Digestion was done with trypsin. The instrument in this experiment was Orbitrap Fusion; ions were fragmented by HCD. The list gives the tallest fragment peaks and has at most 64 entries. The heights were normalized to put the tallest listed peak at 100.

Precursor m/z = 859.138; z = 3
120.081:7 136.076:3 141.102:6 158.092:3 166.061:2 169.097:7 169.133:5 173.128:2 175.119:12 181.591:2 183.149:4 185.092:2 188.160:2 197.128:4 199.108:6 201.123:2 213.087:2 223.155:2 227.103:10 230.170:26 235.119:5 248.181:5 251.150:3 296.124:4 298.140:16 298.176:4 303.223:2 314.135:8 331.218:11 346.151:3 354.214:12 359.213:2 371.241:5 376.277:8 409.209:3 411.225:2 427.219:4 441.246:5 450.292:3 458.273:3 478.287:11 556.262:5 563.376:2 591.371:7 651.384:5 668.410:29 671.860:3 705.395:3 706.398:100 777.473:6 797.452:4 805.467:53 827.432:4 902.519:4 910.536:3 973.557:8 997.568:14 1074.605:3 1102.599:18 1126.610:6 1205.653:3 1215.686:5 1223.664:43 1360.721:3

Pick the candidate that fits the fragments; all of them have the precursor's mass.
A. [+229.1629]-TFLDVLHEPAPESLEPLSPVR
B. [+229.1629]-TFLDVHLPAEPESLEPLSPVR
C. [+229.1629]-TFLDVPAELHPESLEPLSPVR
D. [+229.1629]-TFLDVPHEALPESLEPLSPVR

Answer: C, [+229.1629]-TFLDVPAELHPESLEPLSPVR.

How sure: 99%
Explained peaks: 120.081 immonium F, 141.102 PA-CO internal, 158.092 y1-NH3, 169.097 PA internal, 169.133 VP-CO internal, 173.128 SL-CO internal, 175.119 y1, 185.092 SP internal, 197.128 VP internal, 199.108 PE-CO internal, 201.123 SL internal, 223.155 LH-CO internal, 227.103 PE internal, 230.170 cleaved tag, 235.119 HP internal, 251.150 LH internal, 296.124 PES-H2O internal, 298.140 PAE internal, 298.176 PLS internal, 303.223 a1, 314.135 PES internal, 331.218 b1, 354.214 y3-NH3, 371.241 y3, 411.225 PAEL internal, 427.219 PESL internal, 441.246 y4-NH3, 450.292 a2, 458.273 y4, 478.287 b2, 556.262 PESLE internal, 563.376 a3, 591.371 b3, 651.384 y6-NH3, 668.410 y6, 671.860 y12-H2O++, 706.398 b4, 777.473 a5, 797.452 y7, 805.467 b5, 902.519 b6, 910.536 y8, 973.557 b7, 997.568 y9, 1074.605 a8, 1102.599 b8, 1126.610 y10, 1205.653 y11-H2O, 1215.686 b9, 1223.664 y11, 1360.721 y12